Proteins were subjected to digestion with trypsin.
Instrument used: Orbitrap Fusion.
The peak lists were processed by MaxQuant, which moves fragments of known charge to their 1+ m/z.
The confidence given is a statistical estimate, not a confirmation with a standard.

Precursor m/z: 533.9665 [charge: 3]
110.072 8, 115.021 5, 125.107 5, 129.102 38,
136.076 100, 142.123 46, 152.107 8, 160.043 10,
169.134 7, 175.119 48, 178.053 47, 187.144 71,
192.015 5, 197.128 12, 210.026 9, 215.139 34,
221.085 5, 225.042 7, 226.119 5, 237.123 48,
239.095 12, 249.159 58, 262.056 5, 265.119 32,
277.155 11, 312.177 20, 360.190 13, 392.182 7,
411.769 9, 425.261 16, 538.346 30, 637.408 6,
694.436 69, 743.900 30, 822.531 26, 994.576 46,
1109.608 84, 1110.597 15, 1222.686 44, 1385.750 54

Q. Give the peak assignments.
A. y1 at 175.119, y2 at 312.177, y3 at 425.261, y4 at 538.346, y5 at 637.408, y6 at 694.436, y7 at 822.531, y7++ at 411.769, y9 at 994.576, y10 at 1109.608, y11 at 1222.686, y12 at 1385.750, y13++ at 743.900, b2 at 215.139, b2-H2O at 197.128, b3-H2O at 360.190, a2 at 187.144, internal TY-CO at 237.123, internal YI-CO at 249.159, internal TY at 265.119, internal YI at 277.155, internal YID at 392.182, immonium H at 110.072, immonium Y at 136.076

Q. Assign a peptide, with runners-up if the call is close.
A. {"ITYIDGDKGVLLHR": "99%"}

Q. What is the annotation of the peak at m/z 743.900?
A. The m/z 743.900 peak is y13++, meaning the last 13 residues (TYIDGDKGVLLHR), charge 2+.

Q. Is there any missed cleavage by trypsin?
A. The sequence shows 1: after K8.